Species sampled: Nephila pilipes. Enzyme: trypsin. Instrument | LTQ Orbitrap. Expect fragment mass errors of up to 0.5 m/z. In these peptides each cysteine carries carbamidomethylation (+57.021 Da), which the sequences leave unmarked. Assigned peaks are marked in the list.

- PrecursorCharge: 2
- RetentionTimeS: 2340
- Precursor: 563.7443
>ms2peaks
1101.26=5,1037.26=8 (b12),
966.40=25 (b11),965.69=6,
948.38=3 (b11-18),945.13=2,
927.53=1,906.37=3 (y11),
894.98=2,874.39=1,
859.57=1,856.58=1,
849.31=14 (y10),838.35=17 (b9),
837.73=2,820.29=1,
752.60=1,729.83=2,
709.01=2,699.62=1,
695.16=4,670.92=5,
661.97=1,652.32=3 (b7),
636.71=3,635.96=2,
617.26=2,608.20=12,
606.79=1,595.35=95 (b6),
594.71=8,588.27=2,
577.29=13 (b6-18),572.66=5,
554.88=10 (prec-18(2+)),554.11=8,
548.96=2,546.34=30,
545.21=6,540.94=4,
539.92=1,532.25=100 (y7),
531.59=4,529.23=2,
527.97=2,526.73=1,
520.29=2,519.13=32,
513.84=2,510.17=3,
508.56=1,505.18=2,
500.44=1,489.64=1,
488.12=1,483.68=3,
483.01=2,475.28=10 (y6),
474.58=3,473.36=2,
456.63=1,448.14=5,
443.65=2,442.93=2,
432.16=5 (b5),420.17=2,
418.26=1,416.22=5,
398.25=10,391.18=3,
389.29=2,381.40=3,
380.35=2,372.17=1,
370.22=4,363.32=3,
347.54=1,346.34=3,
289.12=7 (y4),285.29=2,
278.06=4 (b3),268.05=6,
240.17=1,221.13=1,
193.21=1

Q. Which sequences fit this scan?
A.
  GYGPGYGGEGAAA | firm, 99%

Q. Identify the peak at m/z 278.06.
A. You are looking at b3 at m/z 278.06, which corresponds to the first 3 residues (GYG), charge 1+.

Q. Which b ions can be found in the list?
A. b3, b5, b6, b7, b9, b11 and b12.